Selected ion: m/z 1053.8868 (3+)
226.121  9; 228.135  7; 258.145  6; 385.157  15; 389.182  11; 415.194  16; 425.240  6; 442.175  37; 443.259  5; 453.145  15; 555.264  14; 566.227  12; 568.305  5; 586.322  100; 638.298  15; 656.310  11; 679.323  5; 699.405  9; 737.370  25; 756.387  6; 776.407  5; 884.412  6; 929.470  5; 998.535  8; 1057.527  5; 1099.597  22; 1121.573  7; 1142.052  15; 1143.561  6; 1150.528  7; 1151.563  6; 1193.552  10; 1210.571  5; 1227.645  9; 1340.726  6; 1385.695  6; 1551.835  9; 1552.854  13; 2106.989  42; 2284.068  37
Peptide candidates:
1) C(+39.99)GLAGLTVELLQQGANPNLQTDIALPGGVEK	very low
Peak identities:
226.121  9 [?]; 228.135  7 [internal NL]; 258.145  6 [y2-H2O]; 385.157  15 [b4]; 389.182  11 [?]; 415.194  16 [?]; 425.240  6 [?]; 442.175  37 [b5]; 443.259  5 [?]; 453.145  15 [?]; 555.264  14 [b6]; 566.227  12 [?]; 568.305  5 [y6-H2O]; 586.322  100 [y6]; 638.298  15 [b7-H2O]; 656.310  11 [b7]; 679.323  5 [?]; 699.405  9 [y7]; 737.370  25 [b8-H2O]; 756.387  6 [?]; 776.407  5 [y15^2]; 884.412  6 [b9]; 929.470  5 [?]; 998.535  8 [y10]; 1057.527  5 [?]; 1099.597  22 [y11]; 1121.573  7 [?]; 1142.052  15 [?]; 1143.561  6 [?]; 1150.528  7 [?]; 1151.563  6 [?]; 1193.552  10 [?]; 1210.571  5 [?]; 1227.645  9 [y12]; 1340.726  6 [y13]; 1385.695  6 [?]; 1551.835  9 [y15]; 1552.854  13 [?]; 2106.989  42 [?]; 2284.068  37 [?]

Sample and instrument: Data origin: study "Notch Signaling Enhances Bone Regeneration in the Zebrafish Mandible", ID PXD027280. The sample is from Danio rerio. The sample: material: regenerating mandible tissue. Protease used: trypsin. Note that the instrument was Q Exactive HF. These are deconvoluted peaks, so an ion of higher charge, the precursor included, can appear at its 1+ m/z.